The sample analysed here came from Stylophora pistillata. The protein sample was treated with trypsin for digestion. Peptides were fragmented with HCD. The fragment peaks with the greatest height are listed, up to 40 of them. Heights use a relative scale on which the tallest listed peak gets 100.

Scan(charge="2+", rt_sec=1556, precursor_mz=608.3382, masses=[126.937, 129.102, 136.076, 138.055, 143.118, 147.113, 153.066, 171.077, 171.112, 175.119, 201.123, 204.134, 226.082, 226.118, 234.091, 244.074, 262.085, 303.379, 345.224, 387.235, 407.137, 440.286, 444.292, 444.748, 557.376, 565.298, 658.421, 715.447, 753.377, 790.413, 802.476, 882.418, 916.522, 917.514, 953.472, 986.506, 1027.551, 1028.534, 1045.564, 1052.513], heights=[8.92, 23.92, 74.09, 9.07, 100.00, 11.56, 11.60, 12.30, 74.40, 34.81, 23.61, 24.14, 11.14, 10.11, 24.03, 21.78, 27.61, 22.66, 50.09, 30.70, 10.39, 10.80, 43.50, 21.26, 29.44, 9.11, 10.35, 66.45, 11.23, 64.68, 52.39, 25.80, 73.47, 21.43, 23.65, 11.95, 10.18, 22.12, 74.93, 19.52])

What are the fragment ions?
175.119 y1 +R | 345.224 y3 +GI | 444.292 y4 +V | 557.376 y5 +I | 658.421 y6 +T | 715.447 y7 +G | 802.476 y8 +S | 916.522 y9 +N | 1045.564 y10 +E | 171.112 b2 +AV | 1027.551 y10-H2O | 1028.534 y10-NH3 | 143.118 a2

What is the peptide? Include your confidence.
AVENSGTIVGIR (confidence 99%)

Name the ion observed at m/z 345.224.
The annotation at m/z 345.224 is y3, which stands for the last 3 residues (GIR), charge 1+.

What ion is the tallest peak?
Assignment for m/z 143.118: a2, i.e. the first 2 residues (AV), charge 1+, minus CO.

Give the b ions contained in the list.
b2.

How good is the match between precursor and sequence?
With a calculated m/z of 608.3382, the error comes to 0.0 ppm.